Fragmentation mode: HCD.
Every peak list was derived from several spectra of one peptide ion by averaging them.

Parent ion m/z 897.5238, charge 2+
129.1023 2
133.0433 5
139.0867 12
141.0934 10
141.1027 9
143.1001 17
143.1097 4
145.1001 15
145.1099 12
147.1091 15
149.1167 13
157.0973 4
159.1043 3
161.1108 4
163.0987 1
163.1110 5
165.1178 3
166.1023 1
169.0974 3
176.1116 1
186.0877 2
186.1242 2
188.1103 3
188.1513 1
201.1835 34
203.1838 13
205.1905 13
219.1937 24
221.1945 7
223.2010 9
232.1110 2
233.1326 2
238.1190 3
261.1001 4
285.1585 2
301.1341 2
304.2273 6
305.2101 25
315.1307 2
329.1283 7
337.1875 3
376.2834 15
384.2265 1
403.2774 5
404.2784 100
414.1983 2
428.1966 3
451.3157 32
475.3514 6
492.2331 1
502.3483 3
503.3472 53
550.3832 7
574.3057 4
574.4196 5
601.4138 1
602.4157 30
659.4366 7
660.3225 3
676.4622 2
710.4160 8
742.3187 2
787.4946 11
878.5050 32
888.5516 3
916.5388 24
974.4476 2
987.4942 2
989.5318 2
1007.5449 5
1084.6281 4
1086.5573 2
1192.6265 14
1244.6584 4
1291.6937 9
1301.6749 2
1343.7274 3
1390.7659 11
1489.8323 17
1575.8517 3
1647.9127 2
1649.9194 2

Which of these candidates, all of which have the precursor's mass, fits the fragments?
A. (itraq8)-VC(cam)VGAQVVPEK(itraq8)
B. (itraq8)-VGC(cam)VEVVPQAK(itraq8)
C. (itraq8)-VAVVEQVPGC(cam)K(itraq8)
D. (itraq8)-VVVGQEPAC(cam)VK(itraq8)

The answer is D, (itraq8)-VVVGQEPAC(cam)VK(itraq8). The b and y ion matches total 4 for A, 4 for B, 4 for C and 17 for D.

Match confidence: 99%
Peak assignments:
404.2784 b_1
503.3472 b_2
451.3157 y_1
878.5050 y_5
602.4157 b_3
305.2101 intact tag
916.5388 b_6
376.2834 a_1
1192.6265 y_8
787.4946 b_5
1390.7659 y_10
1291.6937 y_9
141.1027 internal PA-CO
710.4160 y_3
550.3832 y_2
659.4366 b_4
329.1283 internal PAC(cam)
475.3514 a_2
133.0433 immonium C(cam)
1007.5449 y_6
574.4196 a_3
1084.6281 b_8
157.0973 internal VG
1244.6584 b_9
428.1966 internal PAC(cam)V
888.5516 a_6
1343.7274 b_10
169.0974 internal PA
285.1585 internal VGQ
989.5318 y_6-H2O
186.0877 internal GQ
414.1983 internal VGQE
129.1023 internal VG-CO
315.1307 internal GQE
384.2265 internal VVGQ